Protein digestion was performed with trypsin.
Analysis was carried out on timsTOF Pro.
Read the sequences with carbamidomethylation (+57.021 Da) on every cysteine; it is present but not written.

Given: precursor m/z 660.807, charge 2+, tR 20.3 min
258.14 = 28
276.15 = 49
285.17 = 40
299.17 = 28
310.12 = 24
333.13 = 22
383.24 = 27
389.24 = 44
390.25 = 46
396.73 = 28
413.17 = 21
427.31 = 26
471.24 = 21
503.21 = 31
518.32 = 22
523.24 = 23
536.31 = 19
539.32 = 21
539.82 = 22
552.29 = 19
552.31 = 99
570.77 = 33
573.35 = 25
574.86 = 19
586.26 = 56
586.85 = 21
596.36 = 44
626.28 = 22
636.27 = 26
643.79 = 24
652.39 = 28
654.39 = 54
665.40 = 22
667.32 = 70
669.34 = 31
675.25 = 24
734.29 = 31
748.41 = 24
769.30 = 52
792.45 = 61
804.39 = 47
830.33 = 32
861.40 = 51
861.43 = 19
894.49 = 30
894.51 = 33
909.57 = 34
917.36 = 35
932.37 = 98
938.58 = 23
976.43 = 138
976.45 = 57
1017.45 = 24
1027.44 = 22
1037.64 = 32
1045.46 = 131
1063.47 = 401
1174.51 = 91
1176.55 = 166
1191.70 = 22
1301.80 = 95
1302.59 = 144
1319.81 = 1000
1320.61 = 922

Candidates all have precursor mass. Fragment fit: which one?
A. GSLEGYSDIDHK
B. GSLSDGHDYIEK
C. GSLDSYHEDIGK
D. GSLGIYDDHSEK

Option B. Looking at matched b and y ions, we get 4 for A, 15 for B, 5 for C and 7 for D.

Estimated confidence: confident
Fragment assignments: 1320.61 = parent | 1063.47 = y(9) | 1176.55 = y(10) | 976.43 = y(8) | 1045.46 = b(10) | 552.31 = y(4) | 932.37 = b(9) | 1174.51 = b(11) | 667.32 = y(5) | 769.30 = b(8) | 861.40 = y(7) | 276.15 = y(2) | 804.39 = y(6) | 389.24 = y(3) | 258.14 = b(3) | 636.27 = b(7)-H2O | 310.12 = DGH internal | 523.24 = b(10)++ | 1027.44 = b(10)-H2O